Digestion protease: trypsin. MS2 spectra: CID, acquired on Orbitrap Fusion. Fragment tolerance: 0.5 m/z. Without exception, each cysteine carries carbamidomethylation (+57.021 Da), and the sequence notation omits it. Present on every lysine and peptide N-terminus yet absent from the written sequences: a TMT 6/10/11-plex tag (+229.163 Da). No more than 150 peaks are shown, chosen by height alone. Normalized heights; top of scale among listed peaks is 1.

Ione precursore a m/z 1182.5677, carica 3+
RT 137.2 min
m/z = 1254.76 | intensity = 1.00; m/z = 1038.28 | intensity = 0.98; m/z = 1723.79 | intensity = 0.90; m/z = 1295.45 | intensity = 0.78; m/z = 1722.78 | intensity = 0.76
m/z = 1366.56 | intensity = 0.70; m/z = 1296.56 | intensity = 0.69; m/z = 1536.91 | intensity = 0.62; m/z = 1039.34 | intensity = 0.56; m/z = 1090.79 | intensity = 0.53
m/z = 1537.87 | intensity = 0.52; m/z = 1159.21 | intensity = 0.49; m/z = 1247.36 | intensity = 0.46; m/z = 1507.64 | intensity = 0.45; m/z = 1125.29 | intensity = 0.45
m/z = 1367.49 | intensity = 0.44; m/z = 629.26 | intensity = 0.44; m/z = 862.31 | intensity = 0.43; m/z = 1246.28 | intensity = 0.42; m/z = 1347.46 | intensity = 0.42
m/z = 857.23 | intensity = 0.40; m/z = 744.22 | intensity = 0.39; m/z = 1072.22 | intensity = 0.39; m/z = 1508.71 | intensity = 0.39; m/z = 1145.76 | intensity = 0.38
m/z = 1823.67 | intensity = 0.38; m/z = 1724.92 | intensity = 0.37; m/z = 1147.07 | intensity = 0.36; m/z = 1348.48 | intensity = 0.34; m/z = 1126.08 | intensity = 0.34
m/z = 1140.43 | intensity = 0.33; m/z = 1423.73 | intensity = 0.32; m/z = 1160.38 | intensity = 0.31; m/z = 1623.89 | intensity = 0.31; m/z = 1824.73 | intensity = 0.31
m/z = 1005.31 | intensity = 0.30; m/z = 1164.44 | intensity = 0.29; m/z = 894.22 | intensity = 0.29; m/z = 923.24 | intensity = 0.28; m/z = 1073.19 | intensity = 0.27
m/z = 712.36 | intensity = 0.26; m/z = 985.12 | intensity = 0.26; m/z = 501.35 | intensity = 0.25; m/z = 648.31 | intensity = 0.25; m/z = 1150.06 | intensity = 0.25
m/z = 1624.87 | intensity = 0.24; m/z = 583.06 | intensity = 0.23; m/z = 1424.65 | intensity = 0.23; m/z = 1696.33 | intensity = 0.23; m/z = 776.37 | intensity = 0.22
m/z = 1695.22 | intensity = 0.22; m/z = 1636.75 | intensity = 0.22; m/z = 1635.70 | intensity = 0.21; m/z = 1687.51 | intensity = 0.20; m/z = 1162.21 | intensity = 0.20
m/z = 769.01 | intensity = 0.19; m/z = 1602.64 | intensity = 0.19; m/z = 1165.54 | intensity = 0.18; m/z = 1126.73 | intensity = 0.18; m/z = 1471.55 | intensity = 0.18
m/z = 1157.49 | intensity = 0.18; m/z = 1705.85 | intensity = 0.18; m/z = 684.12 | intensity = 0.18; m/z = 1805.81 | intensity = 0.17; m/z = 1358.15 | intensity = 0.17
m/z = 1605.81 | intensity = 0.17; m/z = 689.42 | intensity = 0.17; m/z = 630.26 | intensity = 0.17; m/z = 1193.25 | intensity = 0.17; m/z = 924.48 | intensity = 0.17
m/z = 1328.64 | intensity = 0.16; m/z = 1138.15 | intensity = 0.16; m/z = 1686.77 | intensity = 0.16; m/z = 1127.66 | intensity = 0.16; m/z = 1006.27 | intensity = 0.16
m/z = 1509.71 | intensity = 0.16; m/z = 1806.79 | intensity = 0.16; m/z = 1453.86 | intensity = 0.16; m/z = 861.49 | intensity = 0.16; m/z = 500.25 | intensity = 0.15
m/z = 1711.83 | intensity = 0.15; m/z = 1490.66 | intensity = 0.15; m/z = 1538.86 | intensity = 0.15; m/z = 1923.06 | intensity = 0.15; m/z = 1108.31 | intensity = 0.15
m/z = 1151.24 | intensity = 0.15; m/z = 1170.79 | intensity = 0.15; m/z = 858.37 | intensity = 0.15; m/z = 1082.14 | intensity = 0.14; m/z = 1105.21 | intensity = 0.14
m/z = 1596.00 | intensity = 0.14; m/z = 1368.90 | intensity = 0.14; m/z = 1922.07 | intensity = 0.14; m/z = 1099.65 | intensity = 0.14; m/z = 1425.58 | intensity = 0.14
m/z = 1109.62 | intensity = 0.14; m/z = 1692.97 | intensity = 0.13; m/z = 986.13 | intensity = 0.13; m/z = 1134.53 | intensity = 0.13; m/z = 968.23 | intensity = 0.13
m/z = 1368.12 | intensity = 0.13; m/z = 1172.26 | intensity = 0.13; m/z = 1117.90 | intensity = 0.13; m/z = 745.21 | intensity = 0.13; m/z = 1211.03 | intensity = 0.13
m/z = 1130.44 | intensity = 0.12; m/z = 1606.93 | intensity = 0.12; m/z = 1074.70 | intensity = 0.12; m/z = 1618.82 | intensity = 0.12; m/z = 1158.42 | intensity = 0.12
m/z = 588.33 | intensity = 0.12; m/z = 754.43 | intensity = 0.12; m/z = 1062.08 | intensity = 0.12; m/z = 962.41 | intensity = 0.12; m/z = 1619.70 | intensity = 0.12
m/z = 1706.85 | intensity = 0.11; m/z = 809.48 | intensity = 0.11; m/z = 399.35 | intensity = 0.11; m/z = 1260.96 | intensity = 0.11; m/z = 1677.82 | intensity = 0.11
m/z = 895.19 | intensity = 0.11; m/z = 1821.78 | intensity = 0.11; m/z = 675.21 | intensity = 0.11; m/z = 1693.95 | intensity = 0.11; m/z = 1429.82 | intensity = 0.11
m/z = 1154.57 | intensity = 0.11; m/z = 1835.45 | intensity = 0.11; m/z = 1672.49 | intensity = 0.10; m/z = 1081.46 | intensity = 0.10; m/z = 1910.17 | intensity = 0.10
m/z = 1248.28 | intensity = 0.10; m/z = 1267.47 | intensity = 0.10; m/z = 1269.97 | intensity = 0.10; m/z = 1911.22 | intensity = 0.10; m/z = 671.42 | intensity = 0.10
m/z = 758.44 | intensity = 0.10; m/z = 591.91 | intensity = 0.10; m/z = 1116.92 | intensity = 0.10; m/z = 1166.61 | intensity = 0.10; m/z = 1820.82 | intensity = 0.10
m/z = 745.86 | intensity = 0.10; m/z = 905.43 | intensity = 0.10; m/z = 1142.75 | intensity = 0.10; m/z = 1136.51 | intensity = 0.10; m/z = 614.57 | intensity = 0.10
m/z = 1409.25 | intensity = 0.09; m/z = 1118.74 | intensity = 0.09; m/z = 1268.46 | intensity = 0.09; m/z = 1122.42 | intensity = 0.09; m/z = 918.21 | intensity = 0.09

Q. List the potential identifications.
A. IGTSTSFDSGIAGLSSISQCTSSSQLDETSHR
Assignment confidence: 99%

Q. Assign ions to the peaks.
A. y4 at 500.25, b4 at 588.33, y5 at 629.26, y5+i at 630.26, y6 at 744.22, y6+i at 745.21, b6 at 776.37, y7 at 857.23, y7+i at 858.37, b7-H2O at 905.43, b7 at 923.24, y8 at 985.12, y8+i at 986.13, y18^2 at 1005.31, b8 at 1038.28, b8+i at 1039.34, y19^2 at 1062.08, y9 at 1072.22, y9+i at 1073.19, y20^2 or b20-H2O^2 at 1090.79, b9 at 1125.29, y10 at 1159.21, y10+i at 1160.38, b10-H2O at 1164.44, b10-H2O+i at 1165.54, y23^2 at 1211.03, y11 at 1246.28, y24^2 at 1254.76, b11 at 1295.45, b11+i at 1296.56, y12 at 1347.46, y12+i at 1348.48, b12 at 1366.56, b12+i at 1367.49, b13 at 1423.73, b13+i at 1424.65, y13 at 1507.64, y13+i at 1508.71, b15 at 1623.89, b15+i at 1624.87, y14 at 1635.70, y14+i at 1636.75, y15 at 1722.78, y15+i at 1723.79, b17 at 1823.67, b17+i at 1824.73

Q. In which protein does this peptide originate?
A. Kinesin-like protein KIF20A (KIF20A, O95235), residues 251 to 282.

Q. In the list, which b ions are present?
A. b4, b6, b7, b8, b9, b11, b12, b13, b15 and b17.

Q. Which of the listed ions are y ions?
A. y4, y5, y6, y7, y8, y9, y10, y11, y12, y13, y14, y15, y18, y19, y23 and y24.